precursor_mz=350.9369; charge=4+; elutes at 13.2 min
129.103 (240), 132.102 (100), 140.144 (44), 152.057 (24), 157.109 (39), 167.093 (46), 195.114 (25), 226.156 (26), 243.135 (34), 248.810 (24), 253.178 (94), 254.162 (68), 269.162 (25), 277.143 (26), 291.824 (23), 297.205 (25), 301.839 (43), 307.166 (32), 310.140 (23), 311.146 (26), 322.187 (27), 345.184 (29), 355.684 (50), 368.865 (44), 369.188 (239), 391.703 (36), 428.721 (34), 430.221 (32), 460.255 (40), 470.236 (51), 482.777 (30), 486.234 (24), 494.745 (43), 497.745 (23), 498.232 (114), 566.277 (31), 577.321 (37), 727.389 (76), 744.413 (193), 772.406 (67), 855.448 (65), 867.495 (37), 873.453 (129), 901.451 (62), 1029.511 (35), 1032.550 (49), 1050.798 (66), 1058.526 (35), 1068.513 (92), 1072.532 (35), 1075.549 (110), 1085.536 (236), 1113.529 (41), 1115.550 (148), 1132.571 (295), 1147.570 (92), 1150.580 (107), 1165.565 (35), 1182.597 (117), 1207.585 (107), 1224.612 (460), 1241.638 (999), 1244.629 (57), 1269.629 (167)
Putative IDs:
#1 RPDEQRHRGHL, 99%
Modifications: none; Theoretical neutral mass: 1399.7181 Da; Precursor mass error: +0.3 ppm; Intensity explained: 47%; Bond coverage: 8 of 10; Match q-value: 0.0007; Protein: Tensin-2 (TNS2, Q63HR2); Residues: 148-158; Precursor neutral mass: 1399.718 Da
Assigned peaks: 132.102: y1 +L, 269.162: y2 +H, 301.839: y7³⁺, 1032.550: y8 +E, 1147.570: y9 +D, 1244.629: y10 +P, 254.162: b2 +RP, 369.188: b3 +D, 498.232: b4 +E, 391.703: b6²⁺ +QR, 1075.549: b8 +HR, 1132.571: b9 +G, 1269.629: b10 +H, 901.451: b7-H2O, 1058.526: b8-NH3, 1115.550: b9-NH3, 470.236: a4, 1241.638: a10

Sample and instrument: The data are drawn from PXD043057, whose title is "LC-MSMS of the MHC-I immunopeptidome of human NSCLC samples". The sample was taken from Homo sapiens. Recorded for this sample: material: lung tumor tissue; clinical group: non-small cell lung carcinoma; extract: MHC class I immunoprecipitation (W6/32), eluted peptides. The spectra come from peptides that were not subjected to protease digestion. Acquisition was done on orbitrap.